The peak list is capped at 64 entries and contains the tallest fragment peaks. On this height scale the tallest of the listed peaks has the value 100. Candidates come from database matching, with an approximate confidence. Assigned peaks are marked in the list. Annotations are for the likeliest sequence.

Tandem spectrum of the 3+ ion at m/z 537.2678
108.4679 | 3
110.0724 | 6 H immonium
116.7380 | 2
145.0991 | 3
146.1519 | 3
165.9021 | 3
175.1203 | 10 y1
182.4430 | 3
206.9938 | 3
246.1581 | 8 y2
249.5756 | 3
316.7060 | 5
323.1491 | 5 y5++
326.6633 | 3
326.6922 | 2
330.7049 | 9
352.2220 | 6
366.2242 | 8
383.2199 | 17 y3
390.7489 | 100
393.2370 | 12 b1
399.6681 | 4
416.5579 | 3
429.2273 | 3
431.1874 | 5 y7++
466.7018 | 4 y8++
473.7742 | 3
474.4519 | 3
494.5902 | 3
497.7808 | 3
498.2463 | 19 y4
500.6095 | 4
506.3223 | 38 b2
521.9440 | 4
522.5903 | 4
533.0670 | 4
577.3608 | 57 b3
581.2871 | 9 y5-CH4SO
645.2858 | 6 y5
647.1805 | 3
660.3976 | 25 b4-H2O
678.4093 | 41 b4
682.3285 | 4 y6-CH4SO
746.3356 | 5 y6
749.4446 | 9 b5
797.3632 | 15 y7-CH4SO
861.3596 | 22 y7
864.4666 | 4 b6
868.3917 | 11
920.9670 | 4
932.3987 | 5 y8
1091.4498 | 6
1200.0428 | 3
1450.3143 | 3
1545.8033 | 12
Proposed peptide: [+229.1629]-YLATAS[+27.9949]TM[+15.9949]DHAR (good, 90%)
Calculated mass: 1608.7769 Da; Error: +2.9 ppm; Bond coverage: 11 of 11; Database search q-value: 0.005; Organism: Mus musculus

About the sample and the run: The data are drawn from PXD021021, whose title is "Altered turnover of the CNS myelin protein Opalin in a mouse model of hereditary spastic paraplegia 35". Origin (species): Mus musculus. The sample: material: brain myelin; mixed conditions: wild type and FA2H knockout at 6, 13 and 17 months. Digest: trypsin. Instrument used: LTQ Orbitrap Velos. Multiply charged fragments may be listed at their singly charged m/z, since the data were charge-deconvoluted.